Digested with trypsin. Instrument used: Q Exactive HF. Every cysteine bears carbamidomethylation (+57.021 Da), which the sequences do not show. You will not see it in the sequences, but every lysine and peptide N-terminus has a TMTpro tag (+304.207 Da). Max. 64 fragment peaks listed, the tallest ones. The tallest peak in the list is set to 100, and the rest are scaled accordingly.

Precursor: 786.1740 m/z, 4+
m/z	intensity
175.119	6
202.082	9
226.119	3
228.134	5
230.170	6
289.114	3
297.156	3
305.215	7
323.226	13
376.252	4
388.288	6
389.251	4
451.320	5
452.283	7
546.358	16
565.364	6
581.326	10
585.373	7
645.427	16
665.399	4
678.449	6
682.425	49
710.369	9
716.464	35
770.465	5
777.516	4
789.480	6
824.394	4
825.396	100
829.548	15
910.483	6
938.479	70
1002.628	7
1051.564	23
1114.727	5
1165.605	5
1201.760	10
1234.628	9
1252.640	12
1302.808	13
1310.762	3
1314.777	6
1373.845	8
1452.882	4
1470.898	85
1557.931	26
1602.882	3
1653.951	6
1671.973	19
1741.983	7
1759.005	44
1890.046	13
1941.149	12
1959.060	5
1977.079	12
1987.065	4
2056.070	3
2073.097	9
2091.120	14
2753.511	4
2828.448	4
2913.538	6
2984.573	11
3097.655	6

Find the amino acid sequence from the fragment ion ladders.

Given a precursor m/z of 786.1740 and a charge of 4+, the neutral mass equals 3140.667 Da.

y-ion ladder, read starting at the C-terminus, from H2O plus a proton (19.018):
y1 175.119: +156.101 = R
y3 389.251: +214.132 = a gap (could be L/I + T, in either order)
y5 585.373: +196.122 = a gap (could be P + V, in either order)
y6 682.425: +97.052 = P
y7 1114.727: +432.302 = K(+304.21)
y8 1201.760: +87.033 = S
y9 1302.808: +101.048 = T
y10 1373.845: +71.037 = A
y11 1470.898: +97.053 = P
y12 1557.931: +87.033 = S
y13 1671.973: +114.042 = N
y14 1759.005: +87.032 = S
y15 1890.046: +131.041 = M
y16 1977.079: +87.033 = S
y17 2091.120: +114.041 = N
Last y ion to whole peptide (MH+): 1050.55 = residues not identified by this step

With a proton (1.007) as the starting point, the b ladder from the N-terminus reads:
b1 452.283: +451.276 = F with the terminal +304.21
b2 581.326: +129.043 = E
b3 710.369: +129.043 = E
b4 825.396: +115.027 = D
b5 938.479: +113.083 = L/I
b6 1051.564: +113.085 = L/I
b7 1165.605: +114.041 = N
b8 1252.640: +87.035 = S

Putting the steps together: FEEDLLNSMSNSPATSKP[196.122][214.132]R. This is not a full sequence. Mass does not tell L from I, so L stands for either.

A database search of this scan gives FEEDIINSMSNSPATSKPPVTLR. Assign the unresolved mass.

196.122 = PV (calculated 196.121)
214.132 = TL (calculated 214.132)
Calculated mass 3140.667 Da; observed 3140.667 Da.

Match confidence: secure
Fragment assignments: 825.396 b4, 1470.898 y11, 938.479 b5, 682.425 y6, 1759.005 y14, 1557.931 y12, 1051.564 b6, 1671.973 y13, 2091.120 y17, 1302.808 y9, 1890.046 y15, 1977.079 y16, 1252.640 b8, 581.326 b2, 1201.760 y8, 2073.097 y17-H2O, 710.369 b3, 1234.628 b8-H2O, 202.082 int(NS), 1373.845 y10, 1741.983 y14-NH3, 452.283 b1, 305.215 tag ion, 585.373 y5, 175.119 y1, 1653.951 y13-H2O, 789.480 int(PATSK), 910.483 a5, 1114.727 y7, 770.465 y12-H2O^2, 1959.060 y16-H2O, 1165.605 b7, 228.134 int(IN), 389.251 y3, 665.399 y6-NH3, 1452.882 y11-H2O, 289.114 int(SNS)